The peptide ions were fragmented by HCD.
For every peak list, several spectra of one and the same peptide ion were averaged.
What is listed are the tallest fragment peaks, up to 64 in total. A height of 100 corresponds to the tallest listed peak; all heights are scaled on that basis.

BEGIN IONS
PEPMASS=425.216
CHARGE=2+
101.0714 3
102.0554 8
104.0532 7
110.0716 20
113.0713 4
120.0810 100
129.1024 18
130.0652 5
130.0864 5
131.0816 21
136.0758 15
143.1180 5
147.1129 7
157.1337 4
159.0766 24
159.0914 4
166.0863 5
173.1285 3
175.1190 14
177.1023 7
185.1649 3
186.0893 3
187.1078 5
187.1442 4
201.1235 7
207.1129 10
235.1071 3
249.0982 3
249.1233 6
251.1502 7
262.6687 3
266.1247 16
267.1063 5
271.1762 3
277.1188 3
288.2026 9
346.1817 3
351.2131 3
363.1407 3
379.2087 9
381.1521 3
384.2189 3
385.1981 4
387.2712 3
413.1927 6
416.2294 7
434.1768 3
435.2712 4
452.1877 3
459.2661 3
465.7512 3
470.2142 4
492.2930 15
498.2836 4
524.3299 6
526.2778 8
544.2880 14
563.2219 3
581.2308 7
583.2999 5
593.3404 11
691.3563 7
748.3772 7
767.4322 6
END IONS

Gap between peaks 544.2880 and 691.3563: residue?
That is a gap of 147.0683, so it matches phenylalanine (F) (residue mass 147.0684).

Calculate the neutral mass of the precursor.
848.417 Da, where the mass equals 2 times (m/z − 1.00728).

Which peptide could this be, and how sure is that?
TGFGAHLF
ID confidence: near certain, 99%
Lower-ranked matches: none found

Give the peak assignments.
110.0716 is Imm-H, 120.0810 is Imm-F, 131.0816 is a2, 159.0766 is b2, 166.0863 is y1, 251.1502 is int HL, 266.1247 is int GAH, 346.1817 is y6++, 379.2087 is int GAHL, 413.1927 is int FGAH, 416.2294 is y3, 544.2880 is y5, 691.3563 is y6, 748.3772 is y7

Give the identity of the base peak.
The peak at m/z 120.0810 is the ion Imm-F, which here means the immonium ion of phenylalanine.

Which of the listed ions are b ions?
b2.